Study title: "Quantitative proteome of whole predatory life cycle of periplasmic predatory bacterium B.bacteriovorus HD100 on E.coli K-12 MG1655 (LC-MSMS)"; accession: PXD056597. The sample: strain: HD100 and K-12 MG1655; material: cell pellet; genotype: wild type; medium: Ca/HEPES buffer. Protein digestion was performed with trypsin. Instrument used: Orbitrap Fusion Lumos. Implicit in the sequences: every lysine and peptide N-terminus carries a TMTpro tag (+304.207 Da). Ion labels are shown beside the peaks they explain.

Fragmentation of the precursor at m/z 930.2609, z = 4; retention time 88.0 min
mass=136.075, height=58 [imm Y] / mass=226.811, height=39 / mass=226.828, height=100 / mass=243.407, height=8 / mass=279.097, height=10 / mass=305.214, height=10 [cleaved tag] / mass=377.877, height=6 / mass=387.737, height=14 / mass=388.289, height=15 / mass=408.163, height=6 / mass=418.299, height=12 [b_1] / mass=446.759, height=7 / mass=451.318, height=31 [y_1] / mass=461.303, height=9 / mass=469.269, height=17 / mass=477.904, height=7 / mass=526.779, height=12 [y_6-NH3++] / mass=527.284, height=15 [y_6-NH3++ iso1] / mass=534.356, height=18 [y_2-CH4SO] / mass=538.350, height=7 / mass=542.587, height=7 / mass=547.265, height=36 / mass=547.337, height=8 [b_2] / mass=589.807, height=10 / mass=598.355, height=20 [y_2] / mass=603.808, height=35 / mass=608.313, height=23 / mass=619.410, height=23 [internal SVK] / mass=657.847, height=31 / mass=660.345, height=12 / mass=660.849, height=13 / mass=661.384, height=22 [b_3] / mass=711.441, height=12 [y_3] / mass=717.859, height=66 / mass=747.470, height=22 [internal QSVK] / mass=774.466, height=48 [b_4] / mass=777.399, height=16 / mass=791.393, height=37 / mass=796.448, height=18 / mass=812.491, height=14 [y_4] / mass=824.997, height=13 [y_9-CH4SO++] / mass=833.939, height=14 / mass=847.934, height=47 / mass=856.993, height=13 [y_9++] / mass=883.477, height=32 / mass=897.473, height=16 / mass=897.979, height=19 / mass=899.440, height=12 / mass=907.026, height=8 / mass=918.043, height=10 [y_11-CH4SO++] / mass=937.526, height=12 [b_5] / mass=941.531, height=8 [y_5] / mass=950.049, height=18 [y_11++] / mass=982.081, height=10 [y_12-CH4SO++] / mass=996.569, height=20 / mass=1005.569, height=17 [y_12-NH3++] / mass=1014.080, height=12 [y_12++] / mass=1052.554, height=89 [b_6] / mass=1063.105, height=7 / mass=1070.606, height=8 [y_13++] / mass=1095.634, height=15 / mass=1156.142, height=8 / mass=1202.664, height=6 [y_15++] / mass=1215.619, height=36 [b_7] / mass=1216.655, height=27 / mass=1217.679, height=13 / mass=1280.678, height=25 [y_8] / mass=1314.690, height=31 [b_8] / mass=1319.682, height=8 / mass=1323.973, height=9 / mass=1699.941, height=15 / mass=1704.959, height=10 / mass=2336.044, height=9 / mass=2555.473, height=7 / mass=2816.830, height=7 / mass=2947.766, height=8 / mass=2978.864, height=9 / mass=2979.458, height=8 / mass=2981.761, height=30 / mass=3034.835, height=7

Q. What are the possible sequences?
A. IENLYDYVYTLQSVKPNQETIM(+15.99)K
P(correct): 99%
Not ruled out: n/a

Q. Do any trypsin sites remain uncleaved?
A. No.

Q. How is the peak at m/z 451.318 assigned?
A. The peak at m/z 451.318 is assigned to y_1, which represents the last residue (K), charge 1+.